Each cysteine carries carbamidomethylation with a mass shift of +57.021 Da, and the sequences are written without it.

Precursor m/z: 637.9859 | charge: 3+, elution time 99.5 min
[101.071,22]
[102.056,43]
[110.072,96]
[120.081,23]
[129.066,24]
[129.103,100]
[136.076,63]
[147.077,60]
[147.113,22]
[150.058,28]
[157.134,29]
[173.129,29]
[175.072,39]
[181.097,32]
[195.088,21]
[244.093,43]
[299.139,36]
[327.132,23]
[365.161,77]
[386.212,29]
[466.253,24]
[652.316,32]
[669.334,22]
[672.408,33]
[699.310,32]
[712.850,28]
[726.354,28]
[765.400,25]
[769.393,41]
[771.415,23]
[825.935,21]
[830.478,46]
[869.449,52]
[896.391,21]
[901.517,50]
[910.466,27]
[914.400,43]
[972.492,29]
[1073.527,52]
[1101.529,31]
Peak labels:
Imm-E: 102.056
Imm-H: 110.072
Imm-F: 120.081
y1-H2O: 129.103
a2: 147.077
y1: 147.113
b2: 175.072
b3-H2O: 244.093
y7^2: 386.212
y13^2: 669.334
y14^2: 712.850
y15^2: 769.393
y7: 771.415
y16^2: 825.935
y17^2: 869.449
y10: 972.492
y11: 1101.529
Peptide call: SSSILSHVEGSGPTAFAHK
Reliability: probable, 90%
Elemental formula: C83H130N24O28
Calculated monoisotopic mass: 1910.9486 Da
Explained intensity: 47%
Cleavages seen: 9 of 18
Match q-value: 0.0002
Organism: Gallus gallus
Precursor neutral mass: 1910.936 Da
Order taken from the database: H7-V8, G10-G12, P13-H18

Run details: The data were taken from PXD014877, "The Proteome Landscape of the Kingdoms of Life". A survey of the proteomes of about 100 taxonomically diverse organisms from all kingdoms of life (bacteria, archaea, protists, fungi, plants, animals), measured with one standardized workflow using a microstructured chromatography column. Eukaryotic digests were split into 8 high-pH reversed-phase fractions, while prokaryotes were measured as single runs. The data are used to compare proteome composition across species and to train peptide property prediction. The sample: organism: Gallus gallus; fraction: high-pH fraction 7. The proteins had been digested by trypsin. The measurements used Q Exactive as the mass spectrometer and HCD for fragmentation.